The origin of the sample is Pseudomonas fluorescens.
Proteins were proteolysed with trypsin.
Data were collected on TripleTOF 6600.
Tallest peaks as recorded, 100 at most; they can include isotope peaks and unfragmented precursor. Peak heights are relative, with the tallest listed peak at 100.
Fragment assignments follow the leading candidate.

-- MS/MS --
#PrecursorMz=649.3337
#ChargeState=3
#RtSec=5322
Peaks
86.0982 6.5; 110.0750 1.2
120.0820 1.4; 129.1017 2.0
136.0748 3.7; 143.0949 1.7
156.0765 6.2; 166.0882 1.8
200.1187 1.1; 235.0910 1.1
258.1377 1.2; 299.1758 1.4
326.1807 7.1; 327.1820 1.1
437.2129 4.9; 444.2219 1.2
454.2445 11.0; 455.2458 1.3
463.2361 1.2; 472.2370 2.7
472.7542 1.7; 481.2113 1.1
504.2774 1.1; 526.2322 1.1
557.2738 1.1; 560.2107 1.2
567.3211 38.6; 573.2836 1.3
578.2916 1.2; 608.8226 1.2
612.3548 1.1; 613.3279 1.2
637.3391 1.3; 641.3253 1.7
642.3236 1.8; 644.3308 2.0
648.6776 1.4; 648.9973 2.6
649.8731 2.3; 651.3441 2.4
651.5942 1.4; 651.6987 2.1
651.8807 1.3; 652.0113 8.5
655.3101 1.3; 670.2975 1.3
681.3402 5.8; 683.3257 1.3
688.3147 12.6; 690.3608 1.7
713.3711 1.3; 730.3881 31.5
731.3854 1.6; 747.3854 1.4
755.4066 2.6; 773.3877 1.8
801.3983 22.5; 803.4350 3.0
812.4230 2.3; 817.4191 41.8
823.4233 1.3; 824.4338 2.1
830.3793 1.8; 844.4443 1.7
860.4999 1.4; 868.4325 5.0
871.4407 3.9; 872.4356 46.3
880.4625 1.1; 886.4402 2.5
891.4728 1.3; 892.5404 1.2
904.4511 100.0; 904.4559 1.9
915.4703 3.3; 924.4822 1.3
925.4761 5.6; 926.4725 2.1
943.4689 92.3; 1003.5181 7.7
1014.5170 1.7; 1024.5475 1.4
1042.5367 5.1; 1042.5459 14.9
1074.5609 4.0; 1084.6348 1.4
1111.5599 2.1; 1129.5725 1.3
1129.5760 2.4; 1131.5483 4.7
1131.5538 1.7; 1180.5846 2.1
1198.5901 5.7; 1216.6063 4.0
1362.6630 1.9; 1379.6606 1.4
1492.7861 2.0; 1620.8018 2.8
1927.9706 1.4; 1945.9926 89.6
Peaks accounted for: 156.0765 y1 +H | 326.1807 y3 +GL | 454.2445 y4 +Q | 567.3211 y5 +I | 730.3881 y6 +Y | 817.4191 y7 +S | 904.4511 y8 +S | 1003.5181 y9 +V | 1074.5609 y10 +A | 573.2836 b5 | 688.3147 b6 +D | 801.3983 b7 +I | 872.4356 b8 +A | 943.4689 b9 +A | 472.2370 b9^2 | 1042.5459 b10 +V | 1129.5725 b11 +S | 1216.6063 b12 +S | 1379.6606 b13 +Y | 1620.8018 b15 +IQ | 437.2129 y4-17 | 713.3711 y6-17 | 886.4402 y8-18 | 444.2219 y8-17^2 | 670.2975 b6-18 | 925.4761 b9-18 | 463.2361 b9-18^2 | 1111.5599 b11-18 | 1198.5901 b12-18 | 681.3402 b13-18^2 | 844.4443 a8 | 1945.9926 precursor | 86.0982 imm(L/I) | 136.0748 imm(Y) | 327.1820 y3+i | 455.2458 y4+i | 731.3854 y6+i | 926.4725 b9-18+i
Possible sequences:
1) KLSDEDIAAVSSYIQGLH - secure, 99%
Modifications: none
Molecular formula: C85H136N22O30
Precursor error: -0.0 ppm
Backbone bonds with an ion: 12 of 17
Observed mass: 1944.979 Da